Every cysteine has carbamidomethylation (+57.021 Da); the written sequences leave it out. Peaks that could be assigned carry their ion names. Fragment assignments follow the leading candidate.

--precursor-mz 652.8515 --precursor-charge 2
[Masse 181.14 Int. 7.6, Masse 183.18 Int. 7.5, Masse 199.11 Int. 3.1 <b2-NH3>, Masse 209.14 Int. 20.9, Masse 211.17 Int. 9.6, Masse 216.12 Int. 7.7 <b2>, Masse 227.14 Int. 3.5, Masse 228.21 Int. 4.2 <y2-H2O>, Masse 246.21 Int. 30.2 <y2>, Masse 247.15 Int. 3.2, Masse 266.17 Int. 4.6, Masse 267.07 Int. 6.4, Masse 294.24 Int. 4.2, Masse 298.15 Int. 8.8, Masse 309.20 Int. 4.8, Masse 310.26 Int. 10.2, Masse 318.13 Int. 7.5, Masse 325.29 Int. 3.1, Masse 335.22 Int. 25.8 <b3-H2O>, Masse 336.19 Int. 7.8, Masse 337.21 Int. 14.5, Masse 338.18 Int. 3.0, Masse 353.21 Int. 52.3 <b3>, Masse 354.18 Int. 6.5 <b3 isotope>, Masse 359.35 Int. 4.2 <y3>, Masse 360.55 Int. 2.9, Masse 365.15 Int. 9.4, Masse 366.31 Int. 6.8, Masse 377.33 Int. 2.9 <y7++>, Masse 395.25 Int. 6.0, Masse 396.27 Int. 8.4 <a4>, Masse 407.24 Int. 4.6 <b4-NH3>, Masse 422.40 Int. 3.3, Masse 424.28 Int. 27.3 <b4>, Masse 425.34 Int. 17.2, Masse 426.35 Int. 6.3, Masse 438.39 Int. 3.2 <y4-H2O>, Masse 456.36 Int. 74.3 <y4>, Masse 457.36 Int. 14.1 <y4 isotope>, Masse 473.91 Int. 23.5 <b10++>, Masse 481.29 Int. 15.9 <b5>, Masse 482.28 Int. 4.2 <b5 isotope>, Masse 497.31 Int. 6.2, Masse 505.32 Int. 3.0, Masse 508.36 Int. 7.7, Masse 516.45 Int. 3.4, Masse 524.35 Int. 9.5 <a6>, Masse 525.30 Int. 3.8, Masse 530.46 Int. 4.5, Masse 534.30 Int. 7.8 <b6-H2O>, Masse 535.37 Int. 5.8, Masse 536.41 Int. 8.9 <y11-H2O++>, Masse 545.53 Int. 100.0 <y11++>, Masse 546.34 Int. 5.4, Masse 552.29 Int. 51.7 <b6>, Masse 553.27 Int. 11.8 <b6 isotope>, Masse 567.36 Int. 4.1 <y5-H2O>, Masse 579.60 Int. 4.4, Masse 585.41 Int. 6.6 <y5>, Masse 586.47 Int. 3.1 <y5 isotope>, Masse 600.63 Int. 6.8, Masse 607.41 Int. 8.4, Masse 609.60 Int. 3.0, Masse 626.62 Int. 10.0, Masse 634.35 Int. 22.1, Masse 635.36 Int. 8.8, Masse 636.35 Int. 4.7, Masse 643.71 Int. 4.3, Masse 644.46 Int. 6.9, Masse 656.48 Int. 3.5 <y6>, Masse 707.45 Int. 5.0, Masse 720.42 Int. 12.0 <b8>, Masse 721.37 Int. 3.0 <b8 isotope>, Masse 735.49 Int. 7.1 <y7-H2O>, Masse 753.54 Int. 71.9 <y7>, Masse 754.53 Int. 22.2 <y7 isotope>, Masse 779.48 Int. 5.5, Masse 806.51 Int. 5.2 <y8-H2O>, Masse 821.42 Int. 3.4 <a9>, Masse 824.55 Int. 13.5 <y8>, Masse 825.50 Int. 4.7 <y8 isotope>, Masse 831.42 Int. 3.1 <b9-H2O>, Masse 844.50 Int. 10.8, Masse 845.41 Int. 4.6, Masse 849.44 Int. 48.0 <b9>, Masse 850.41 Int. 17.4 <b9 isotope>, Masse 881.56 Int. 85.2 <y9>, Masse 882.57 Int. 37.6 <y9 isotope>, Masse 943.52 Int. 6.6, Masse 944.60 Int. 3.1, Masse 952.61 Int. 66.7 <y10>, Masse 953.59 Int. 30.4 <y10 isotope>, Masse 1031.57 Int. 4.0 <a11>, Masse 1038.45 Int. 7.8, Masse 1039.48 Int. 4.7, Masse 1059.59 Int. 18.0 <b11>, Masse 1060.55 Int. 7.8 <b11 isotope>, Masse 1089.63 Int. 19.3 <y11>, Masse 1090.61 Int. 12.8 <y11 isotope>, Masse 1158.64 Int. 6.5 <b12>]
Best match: SQHAGAPAEPIVK
P(correct): 99%
Error: -0.0 ppm
Matched intensity: 75%
Order not shown by the fragments: S1-Q2

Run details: Experimental condition: organism: enrichment culture (Acetobacterium wieringae and Comamonas sp.); material: cells; medium: H2/bicarbonate minimal medium; treatment: isoprene; time: 10 days. Protease: trypsin. Note that the data were acquired on Orbitrap Fusion Lumos with HCD fragmentation. Fragments were measured at unit resolution, so match them within 0.5 m/z.